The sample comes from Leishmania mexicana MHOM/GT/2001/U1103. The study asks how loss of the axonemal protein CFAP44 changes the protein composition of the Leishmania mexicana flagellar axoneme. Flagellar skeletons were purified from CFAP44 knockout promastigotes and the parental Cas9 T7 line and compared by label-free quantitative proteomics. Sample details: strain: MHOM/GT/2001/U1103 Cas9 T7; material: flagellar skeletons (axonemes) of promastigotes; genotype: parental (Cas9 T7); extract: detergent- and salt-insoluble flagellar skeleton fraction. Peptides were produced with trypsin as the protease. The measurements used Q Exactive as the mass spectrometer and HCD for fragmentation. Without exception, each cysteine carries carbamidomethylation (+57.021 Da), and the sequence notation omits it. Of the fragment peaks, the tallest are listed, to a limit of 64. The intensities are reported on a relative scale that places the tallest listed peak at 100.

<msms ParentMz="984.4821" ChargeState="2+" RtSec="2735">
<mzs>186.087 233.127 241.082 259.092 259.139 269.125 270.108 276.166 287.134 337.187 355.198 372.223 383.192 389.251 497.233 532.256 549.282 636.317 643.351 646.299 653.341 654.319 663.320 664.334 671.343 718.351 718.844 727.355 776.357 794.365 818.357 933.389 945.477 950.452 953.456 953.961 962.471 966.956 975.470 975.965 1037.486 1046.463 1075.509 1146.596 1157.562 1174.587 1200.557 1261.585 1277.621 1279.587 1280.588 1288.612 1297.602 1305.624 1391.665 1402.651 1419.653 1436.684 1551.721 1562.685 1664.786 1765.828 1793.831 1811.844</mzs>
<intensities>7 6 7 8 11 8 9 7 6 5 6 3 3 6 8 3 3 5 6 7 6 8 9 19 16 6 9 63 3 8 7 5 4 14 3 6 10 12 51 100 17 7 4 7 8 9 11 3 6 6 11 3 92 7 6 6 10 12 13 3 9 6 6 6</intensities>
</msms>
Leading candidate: QGTLDRPYSGVMNCLTR
Assignment confidence: 90%
Modifications: only the fixed ones; Bonds covered: 14 of 16; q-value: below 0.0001; Observed mass: 1966.950 Da
Fragment annotation: b2 at 186.087 | a3 at 259.139 | b3-H2O at 269.125 | b3-NH3 at 270.108 | y2 at 276.166 | b3 at 287.134 | y3-NH3 at 372.223 | b4-NH3 at 383.192 | y3 at 389.251 | b5-H2O at 497.233 | y4-NH3 at 532.256 | y4 at 549.282 | a6 at 643.351 | y5-NH3 at 646.299 | b6-H2O at 653.341 | b6-NH3 at 654.319 | y5 at 663.320 | b6 at 671.343 | y12-H2O++ at 718.351 | y12-NH3++ at 718.844 | y12++ at 727.355 | y6-H2O at 776.357 | y6 at 794.365 | y8 at 950.452 | p-H2O++ at 975.470 | p-NH3++ at 975.965 | y9 at 1037.486 | b10 at 1075.509 | a11 at 1146.596 | b11-NH3 at 1157.562 | b11 at 1174.587 | y10 at 1200.557 | y11-H2O at 1279.587 | y11-NH3 at 1280.588 | b12-NH3 at 1288.612 | y11 at 1297.602 | b12 at 1305.624 | a13 at 1391.665 | b13-NH3 at 1402.651 | b13 at 1419.653 | y12-NH3 at 1436.684 | y13-NH3 at 1551.721 | b14-NH3 at 1562.685 | y14-NH3 at 1664.786 | y15-NH3 at 1765.828 | b16 at 1793.831